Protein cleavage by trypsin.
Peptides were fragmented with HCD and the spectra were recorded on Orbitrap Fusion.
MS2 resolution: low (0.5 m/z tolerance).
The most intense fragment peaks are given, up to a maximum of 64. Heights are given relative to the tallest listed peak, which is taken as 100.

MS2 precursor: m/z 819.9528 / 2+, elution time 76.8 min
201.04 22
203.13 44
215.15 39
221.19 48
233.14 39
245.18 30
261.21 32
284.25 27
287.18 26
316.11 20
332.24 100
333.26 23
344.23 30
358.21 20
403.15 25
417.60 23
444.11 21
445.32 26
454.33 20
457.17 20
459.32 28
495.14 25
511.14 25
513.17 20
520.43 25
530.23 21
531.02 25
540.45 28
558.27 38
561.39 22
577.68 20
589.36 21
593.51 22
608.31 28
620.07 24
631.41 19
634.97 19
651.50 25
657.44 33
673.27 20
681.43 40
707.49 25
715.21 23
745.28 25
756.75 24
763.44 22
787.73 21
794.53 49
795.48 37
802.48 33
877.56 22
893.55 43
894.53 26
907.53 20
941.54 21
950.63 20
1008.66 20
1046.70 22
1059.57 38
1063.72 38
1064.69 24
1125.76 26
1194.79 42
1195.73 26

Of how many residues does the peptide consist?
Residue count: 14.

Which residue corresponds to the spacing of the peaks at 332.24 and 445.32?
The observed gap, 113.08, agrees with the residue mass of leucine or isoleucine (L/I), 113.08.

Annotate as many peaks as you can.
y2 at 245.18, y6 at 651.50, y8 at 894.53, y9 at 1008.66, y10 at 1194.79, b3 at 332.24, b4 at 445.32, b5 at 631.41, y3-18 at 284.25, y8-17 at 877.56, y10 13C at 1195.73

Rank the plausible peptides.
ALFLWNNEHIVGLI
ID confidence: very high, 99%

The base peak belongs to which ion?
The m/z 332.24 peak is b3, meaning the first 3 residues (ALF), charge 1+.

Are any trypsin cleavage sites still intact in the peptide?
Missed cleavages: none.

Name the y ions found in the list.
y2, y6, y8, y9 and y10.